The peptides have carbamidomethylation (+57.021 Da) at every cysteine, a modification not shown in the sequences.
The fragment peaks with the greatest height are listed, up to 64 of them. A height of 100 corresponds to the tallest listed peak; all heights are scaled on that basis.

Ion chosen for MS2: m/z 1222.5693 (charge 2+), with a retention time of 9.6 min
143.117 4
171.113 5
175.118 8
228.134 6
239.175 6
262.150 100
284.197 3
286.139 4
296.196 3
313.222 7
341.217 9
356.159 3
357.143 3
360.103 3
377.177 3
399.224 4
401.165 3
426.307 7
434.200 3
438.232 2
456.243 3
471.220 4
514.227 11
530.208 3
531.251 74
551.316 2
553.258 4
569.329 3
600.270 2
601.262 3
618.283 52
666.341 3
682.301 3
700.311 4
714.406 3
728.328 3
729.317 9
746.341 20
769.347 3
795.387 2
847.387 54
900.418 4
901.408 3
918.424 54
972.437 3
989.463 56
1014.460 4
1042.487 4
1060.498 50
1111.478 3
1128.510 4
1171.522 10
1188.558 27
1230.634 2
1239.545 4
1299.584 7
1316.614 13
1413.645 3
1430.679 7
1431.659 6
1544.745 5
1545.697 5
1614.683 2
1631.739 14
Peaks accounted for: 175.118 y(1) +R, 262.150 y(2) +S, 377.177 y(3) +D, 434.200 y(4) +G, 531.251 y(5) +P, 618.283 y(6) +S, 746.341 y(7) +Q, 847.387 y(8) +T, 918.424 y(9) +A, 989.463 y(10) +A, 1060.498 y(11) +A, 1188.558 y(12) +Q, 1316.614 y(13) +Q, 1631.739 y(16) +SNN, 171.113 b(2) +LG, 284.197 b(3) +L, 341.217 b(4) +G, 569.329 b(6) +LD, 900.418 b(9) +DES, 1014.460 b(10) +N, 1128.510 b(11) +N, 514.227 y(5)-NH3, 600.270 y(6)-H2O, 601.262 y(6)-NH3, 728.328 y(7)-H2O, 729.317 y(7)-NH3, 901.408 y(9)-NH3, 972.437 y(10)-NH3, 1042.487 y(11)-H2O, 1171.522 y(12)-NH3, 1299.584 y(13)-NH3, 1413.645 y(14)-NH3, 551.316 b(6)-H2O, 666.341 b(7)-H2O, 795.387 b(8)-H2O, 1111.478 b(11)-NH3, 1239.545 b(12)-NH3, 143.117 a(2), 313.222 a(4), 228.134 int. GLG, 286.139 int. GLD, 360.103 int. DDE, 399.224 int. LGLD, 401.165 int. GLDD
Best match: LGLGLDDESNNQQAAATQSPGDSR
Posterior probability: 98%
Mods: none; Formula: C97H158N32O42; Monoisotopic mass: 2443.1211 Da; Error: +1.2 ppm; Bond coverage: 20 of 23; Observed mass: 2443.124 Da; Stretches of unproven order: L1-G2, L5-D6, D7-E8

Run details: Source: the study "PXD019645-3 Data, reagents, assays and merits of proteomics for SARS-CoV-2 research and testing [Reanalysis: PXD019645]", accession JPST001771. Conditions of this sample: material: cells. Digested with trypsin. Acquisition was done on Orbitrap Fusion Lumos.